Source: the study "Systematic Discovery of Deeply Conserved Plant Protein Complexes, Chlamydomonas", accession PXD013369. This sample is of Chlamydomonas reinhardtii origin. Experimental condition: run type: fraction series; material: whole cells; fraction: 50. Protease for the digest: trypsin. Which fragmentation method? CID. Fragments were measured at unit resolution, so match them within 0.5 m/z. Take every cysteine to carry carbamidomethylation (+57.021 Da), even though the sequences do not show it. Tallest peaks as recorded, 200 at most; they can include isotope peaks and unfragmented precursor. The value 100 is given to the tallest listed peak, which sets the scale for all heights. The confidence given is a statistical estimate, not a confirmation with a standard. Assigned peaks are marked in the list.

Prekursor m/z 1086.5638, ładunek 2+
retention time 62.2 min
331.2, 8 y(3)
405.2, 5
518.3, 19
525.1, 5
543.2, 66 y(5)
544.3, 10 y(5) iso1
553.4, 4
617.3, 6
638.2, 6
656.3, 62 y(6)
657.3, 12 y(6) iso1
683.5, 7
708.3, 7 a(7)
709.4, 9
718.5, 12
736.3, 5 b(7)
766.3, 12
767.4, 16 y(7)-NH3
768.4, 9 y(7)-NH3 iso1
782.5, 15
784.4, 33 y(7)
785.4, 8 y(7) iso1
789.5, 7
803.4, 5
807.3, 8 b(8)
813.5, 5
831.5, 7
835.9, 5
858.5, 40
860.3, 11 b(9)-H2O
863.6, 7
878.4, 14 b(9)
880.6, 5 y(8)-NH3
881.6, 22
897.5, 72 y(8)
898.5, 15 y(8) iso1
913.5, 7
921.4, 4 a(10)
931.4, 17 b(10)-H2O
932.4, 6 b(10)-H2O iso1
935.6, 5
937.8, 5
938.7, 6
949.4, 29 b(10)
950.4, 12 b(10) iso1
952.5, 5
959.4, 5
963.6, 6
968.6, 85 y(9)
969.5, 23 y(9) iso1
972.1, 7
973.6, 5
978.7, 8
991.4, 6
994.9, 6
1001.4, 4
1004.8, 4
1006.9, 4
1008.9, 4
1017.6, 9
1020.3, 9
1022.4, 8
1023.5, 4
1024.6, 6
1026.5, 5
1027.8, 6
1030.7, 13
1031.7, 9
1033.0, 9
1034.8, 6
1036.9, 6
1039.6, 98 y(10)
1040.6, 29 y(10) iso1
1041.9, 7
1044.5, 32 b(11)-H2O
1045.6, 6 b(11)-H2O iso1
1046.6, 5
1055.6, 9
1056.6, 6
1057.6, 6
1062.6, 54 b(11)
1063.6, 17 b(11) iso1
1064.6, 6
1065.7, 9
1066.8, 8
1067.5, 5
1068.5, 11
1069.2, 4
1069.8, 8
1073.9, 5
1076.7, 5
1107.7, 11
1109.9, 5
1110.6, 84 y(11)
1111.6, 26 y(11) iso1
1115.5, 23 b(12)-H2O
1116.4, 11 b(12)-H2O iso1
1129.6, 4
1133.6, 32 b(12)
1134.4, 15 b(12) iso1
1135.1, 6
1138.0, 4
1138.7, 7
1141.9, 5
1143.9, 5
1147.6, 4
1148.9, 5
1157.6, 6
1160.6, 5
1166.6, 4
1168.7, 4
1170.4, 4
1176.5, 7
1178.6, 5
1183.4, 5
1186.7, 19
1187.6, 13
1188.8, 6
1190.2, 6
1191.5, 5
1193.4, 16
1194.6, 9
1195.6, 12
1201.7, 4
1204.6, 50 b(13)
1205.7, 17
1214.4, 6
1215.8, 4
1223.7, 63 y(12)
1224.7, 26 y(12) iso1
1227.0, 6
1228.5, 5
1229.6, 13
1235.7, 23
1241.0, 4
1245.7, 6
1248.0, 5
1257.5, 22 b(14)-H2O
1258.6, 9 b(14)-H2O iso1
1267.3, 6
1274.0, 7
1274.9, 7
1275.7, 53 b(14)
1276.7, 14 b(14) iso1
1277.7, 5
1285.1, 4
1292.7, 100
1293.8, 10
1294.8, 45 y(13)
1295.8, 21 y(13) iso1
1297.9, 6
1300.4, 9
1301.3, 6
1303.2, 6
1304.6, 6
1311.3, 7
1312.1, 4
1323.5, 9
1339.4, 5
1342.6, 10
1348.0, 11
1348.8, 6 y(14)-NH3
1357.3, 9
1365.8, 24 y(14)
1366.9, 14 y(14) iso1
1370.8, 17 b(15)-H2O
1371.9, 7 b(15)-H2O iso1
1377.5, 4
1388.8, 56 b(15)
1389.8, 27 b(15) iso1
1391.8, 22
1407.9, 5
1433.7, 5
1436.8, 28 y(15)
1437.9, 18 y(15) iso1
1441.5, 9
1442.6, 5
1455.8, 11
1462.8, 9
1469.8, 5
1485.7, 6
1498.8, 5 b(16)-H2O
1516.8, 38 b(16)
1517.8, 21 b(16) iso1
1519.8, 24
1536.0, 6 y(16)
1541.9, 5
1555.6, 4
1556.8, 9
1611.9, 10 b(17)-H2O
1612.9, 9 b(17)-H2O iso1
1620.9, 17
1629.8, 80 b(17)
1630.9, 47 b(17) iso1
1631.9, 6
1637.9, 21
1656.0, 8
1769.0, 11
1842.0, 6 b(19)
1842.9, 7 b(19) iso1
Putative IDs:
#1 GATYDEVAAALAAALQLPDPSK (99%)
Modified residues: none
Precursor error: +0.9 ppm
Intensity explained: 59%
Backbone bonds with an ion: 13 of 21
Protein: ubiquitinyl hydrolase 1 (CHLRE_07g336200v5, A0A2K3DKA3)
Species: Chlamydomonas reinhardtii
Neutral mass: 2171.113 Da
Residues whose order the peaks leave open: G1-E6, P18-D19, P20-K22